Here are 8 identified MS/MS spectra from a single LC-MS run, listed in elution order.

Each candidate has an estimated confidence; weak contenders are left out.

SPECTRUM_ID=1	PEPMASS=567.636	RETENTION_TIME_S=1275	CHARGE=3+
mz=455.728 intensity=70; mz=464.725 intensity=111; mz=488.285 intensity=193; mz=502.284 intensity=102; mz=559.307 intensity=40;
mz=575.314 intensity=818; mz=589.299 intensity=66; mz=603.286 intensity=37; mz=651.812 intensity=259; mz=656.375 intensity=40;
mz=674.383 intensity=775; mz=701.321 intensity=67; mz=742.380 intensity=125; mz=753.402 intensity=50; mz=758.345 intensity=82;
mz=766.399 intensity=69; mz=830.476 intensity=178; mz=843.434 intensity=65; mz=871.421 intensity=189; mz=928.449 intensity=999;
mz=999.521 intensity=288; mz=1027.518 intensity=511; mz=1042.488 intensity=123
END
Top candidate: AVTRQDAEGVVSAELR
Match probability: 90%
Cleavages seen: 6 of 15 | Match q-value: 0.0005
Assigned peaks: 455.728 [b9-H2O^2]; 464.725 [b9^2]; 488.285 [y4]; 575.314 [y5]; 656.375 [y6-H2O]; 674.383 [y6]; 742.380 [b7]; 830.476 [y8]; 843.434 [a8]; 871.421 [b8]; 928.449 [b9]; 999.521 [a10]; 1027.518 [b10]

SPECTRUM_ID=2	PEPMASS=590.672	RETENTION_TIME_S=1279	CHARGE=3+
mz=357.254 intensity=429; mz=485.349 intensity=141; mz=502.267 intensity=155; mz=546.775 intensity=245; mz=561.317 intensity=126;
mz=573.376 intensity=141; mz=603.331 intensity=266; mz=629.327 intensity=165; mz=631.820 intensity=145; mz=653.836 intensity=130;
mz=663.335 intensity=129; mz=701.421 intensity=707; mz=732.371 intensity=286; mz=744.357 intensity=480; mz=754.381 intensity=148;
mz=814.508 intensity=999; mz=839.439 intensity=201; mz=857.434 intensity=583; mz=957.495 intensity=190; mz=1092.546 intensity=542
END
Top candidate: DKGQTVDLVLESKPLK
Match probability: 90%
Cleavages seen: 7 of 15 | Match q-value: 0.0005
Assigned peaks: 357.254 [y3]; 485.349 [y4]; 629.327 [b6]; 701.421 [y6]; 744.357 [b7]; 814.508 [y7]; 839.439 [b8-H2O]; 857.434 [b8]

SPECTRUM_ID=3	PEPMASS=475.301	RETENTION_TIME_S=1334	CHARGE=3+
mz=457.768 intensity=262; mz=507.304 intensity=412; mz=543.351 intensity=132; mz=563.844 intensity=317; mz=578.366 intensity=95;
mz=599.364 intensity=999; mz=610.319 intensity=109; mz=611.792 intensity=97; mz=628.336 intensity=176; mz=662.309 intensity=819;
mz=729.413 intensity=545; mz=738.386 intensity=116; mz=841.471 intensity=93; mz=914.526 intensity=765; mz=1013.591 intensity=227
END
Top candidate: LIALVGKGEVSPLK
Match probability: 90%
Cleavages seen: 6 of 13 | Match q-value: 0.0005
Assigned peaks: 457.768 [y9^2]; 507.304 [y10^2]; 543.351 [y5]; 563.844 [y11^2]; 599.364 [y12^2]; 729.413 [y7]; 914.526 [y9]; 1013.591 [y10]

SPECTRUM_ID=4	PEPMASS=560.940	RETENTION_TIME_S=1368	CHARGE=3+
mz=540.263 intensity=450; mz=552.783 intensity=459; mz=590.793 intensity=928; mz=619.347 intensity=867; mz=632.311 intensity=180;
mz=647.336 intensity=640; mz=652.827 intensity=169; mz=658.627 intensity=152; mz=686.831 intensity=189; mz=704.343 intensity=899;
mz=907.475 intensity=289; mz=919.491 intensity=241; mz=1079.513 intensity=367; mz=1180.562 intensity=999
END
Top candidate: SWNITC[Carbamidomethyl]DGKPEVFK
Match probability: 90%
Cleavages seen: 6 of 13 | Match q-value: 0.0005
Assigned peaks: 540.263 [y9^2]; 590.793 [y10^2]; 619.347 [y5]; 647.336 [y11^2]; 704.343 [y12^2]; 919.491 [y8]; 1079.513 [y9]; 1180.562 [y10]

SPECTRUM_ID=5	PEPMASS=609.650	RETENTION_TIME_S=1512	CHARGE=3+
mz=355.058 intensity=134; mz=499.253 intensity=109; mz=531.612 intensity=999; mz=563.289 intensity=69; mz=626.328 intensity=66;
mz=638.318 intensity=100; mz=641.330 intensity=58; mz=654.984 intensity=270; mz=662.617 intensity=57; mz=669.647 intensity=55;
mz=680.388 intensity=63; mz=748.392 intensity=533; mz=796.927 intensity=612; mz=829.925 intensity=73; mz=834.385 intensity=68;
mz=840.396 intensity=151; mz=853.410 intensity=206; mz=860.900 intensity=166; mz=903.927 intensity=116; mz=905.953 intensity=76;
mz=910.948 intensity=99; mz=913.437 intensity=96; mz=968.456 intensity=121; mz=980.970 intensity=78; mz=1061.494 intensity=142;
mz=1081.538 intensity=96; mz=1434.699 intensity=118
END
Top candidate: FSPPFGLEGSQKYELK
Match probability: 90%
Cleavages seen: 6 of 15 | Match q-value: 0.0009
Assigned peaks: 531.612 [y14^3]; 626.328 [y11^2]; 638.318 [b12^2]; 641.330 [int PPFGLE]; 680.388 [y5]; 748.392 [y13^2]; 796.927 [y14^2]; 1081.538 [y9]

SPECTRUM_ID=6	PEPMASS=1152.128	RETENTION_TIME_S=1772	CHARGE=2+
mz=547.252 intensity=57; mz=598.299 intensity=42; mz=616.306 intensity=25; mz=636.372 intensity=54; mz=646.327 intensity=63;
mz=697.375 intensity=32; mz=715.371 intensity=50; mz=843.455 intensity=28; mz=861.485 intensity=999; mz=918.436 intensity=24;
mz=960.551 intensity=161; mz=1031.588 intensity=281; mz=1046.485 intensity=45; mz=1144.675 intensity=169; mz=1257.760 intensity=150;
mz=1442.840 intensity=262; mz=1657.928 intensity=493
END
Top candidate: VFDGQVSQGQLIAVPQGFSVVK
Match probability: 90%
Cleavages seen: 10 of 21 | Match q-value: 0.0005
Assigned peaks: 547.252 [b5]; 616.306 [int PQGFSV]; 636.372 [y6]; 646.327 [b6]; 861.485 [y8]; 918.436 [b9]; 960.551 [y9]; 1031.588 [y10]; 1046.485 [b10]; 1144.675 [y11]; 1257.760 [y12]; 1442.840 [y14]; 1657.928 [y16]

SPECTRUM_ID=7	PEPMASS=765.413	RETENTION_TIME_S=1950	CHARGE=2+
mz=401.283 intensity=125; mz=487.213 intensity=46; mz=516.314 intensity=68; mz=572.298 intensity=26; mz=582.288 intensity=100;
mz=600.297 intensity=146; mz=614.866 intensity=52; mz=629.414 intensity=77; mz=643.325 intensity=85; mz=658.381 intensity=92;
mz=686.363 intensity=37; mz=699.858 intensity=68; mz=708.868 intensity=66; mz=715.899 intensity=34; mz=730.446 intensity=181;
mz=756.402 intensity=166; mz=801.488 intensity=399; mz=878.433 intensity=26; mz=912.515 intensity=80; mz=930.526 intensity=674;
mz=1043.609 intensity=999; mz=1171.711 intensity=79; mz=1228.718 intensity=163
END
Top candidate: LEEDLGSAKGEILR
Match probability: 90%
Cleavages seen: 4 of 13 | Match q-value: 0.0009
Assigned peaks: 401.283 [y3]; 487.213 [b4]; 582.288 [b5-H2O]; 600.297 [b5]; 699.858 [y13-H2O^2]; 708.868 [y13^2]; 756.402 [precursor-H2O^2]; 912.515 [y9-H2O]; 930.526 [y9]; 1043.609 [y10]

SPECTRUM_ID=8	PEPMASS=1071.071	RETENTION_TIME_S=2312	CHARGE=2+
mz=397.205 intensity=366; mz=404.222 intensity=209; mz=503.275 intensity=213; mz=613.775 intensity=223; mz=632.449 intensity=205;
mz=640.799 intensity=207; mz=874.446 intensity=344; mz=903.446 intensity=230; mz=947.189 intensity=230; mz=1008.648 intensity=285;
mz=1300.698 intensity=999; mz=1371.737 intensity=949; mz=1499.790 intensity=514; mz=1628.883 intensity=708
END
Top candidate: EIATVQQAAELIEELVQEK
Match probability: 90%
Cleavages seen: 6 of 18 | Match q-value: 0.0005
Assigned peaks: 397.205 [b4-H2O]; 404.222 [y3]; 503.275 [y4]; 874.446 [y7]; 1300.698 [y11]; 1371.737 [y12]; 1499.790 [y13]

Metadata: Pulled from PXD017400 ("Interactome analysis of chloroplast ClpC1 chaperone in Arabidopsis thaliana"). Species sampled: Arabidopsis thaliana. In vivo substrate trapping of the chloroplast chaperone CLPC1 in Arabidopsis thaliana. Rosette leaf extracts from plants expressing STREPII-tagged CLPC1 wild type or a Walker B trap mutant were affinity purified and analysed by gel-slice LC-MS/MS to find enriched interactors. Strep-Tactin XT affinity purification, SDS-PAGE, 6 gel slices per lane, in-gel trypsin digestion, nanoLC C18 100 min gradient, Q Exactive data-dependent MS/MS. Recorded for this sample: material: rosette leaf, StrepTactin affinity eluate. Enzyme used for proteolysis: trypsin. Spectra were acquired on Q Exactive.